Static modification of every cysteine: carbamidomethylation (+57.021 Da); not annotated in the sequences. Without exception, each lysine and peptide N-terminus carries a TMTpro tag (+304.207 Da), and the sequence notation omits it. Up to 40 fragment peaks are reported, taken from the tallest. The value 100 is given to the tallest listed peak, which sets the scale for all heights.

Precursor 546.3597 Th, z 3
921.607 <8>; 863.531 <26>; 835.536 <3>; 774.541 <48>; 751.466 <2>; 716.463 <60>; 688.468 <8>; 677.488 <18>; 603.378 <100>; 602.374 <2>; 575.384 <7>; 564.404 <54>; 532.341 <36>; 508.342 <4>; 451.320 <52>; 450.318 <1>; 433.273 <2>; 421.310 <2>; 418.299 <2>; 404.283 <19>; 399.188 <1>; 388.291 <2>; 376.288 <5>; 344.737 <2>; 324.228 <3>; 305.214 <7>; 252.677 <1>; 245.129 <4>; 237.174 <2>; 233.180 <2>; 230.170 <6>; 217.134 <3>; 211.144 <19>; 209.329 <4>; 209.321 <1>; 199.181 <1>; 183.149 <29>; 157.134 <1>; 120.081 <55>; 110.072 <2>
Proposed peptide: VQAIFPLLK
Est. probability: 0.99
Next best: none found
Molecular formula: C67[13C]14H135N13[15N]4O17
Calculated monoisotopic mass: 1636.0573 Da
Error: -0.0 ppm
Explained intensity: 93%
Protein: von Willebrand factor (VWF, A0A9F2R5I8)
Position in protein: 680-688
Stretches of unproven order: none
Peak identities:
- 603.378: b3
- 716.463: b4
- 120.081: immonium F
- 564.404: y2
- 451.320: y1
- 774.541: y4
- 532.341: b2
- 183.149: internal-PL-CO
- 863.531: b5
- 211.144: internal-PL
- 404.283: b1
- 677.488: y3
- 688.468: a4
- 921.607: y5
- 575.384: a3
- 305.214: cleaved tag
- 376.288: a1
- 245.129: internal-FP
- 835.536: a5
- 217.134: internal-FP-CO
- 324.228: internal-PLL

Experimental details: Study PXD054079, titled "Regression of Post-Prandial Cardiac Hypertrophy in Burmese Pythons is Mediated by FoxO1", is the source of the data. In terms of species, the sample is from Python bivittatus. Sample conditions: material: heart ventricle tissue; mixed: pooled feeding timepoints (TMT multiplex). Proteins were digested with trypsin. The spectra were recorded on Q Exactive HF-X. Multiply charged fragments may be listed at their singly charged m/z, since the data were charge-deconvoluted.